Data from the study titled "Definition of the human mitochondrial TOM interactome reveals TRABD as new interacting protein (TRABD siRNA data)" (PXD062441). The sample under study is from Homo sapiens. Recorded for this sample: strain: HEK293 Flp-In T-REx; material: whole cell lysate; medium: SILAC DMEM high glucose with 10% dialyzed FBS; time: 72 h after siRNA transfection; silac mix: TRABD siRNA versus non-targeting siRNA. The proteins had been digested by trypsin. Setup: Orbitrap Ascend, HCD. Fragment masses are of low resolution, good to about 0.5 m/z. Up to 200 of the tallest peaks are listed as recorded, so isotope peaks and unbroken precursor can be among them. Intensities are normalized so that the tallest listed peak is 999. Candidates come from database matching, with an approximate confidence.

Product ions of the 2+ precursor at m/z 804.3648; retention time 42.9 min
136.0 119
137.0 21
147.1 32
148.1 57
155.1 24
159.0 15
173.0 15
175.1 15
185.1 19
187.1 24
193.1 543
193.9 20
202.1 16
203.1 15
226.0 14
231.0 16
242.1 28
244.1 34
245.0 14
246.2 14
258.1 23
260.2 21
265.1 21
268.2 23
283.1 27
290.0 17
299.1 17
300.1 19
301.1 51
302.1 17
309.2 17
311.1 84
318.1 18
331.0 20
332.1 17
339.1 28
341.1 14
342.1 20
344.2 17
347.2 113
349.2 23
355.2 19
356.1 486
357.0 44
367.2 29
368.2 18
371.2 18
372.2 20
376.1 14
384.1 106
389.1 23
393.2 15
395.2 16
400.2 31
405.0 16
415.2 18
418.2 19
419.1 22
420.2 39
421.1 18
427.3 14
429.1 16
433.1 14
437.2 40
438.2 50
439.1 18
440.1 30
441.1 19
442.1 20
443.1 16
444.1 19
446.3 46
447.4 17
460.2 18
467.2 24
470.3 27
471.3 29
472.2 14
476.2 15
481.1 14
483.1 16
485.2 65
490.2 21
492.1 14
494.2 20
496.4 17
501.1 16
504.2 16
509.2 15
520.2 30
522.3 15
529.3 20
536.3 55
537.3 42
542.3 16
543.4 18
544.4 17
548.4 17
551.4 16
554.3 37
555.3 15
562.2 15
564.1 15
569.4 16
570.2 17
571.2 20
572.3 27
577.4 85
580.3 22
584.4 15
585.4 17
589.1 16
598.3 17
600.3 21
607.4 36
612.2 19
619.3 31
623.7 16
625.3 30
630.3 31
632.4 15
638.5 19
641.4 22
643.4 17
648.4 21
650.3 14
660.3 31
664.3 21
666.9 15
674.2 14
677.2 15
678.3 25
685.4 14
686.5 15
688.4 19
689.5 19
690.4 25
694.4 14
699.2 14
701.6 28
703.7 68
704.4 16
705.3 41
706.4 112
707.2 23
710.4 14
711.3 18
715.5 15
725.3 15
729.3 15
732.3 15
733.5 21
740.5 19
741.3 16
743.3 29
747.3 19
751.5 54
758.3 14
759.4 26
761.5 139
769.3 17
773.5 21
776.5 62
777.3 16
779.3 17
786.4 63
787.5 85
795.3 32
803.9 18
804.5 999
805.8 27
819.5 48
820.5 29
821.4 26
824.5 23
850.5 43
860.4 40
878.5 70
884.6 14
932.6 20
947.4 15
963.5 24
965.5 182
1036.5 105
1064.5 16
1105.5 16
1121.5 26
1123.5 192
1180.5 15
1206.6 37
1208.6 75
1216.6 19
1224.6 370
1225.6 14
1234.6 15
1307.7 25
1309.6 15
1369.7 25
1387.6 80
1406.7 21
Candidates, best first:
- [+57.0215]-YYTSASGDEMVSLK (80%)
- something else (20%)
Measured neutral mass: 1606.715 Da
Peak annotations:
mz,ion
193.1,a1
356.1,a2
1224.6,y12
1123.5,y11
965.5,y9
136.0,Y immonium
347.2,y3
706.4,y6
384.1,b2
1036.5,y10
577.4,y5
787.5,b7
1387.6,y13
878.5,y8
485.2,b3
446.3,y4
860.4,y8-H2O
554.3,b4-H2O
1206.6,y12-H2O
147.1,y1
625.3,b5-H2O
572.3,b4
1369.7,y13-H2O
467.2,b3-H2O
707.2,y6 M+1
260.2,y2
688.4,y6-H2O
447.4,y4 M+1
555.3,b4-H2O M+1
1225.6,y12 M+1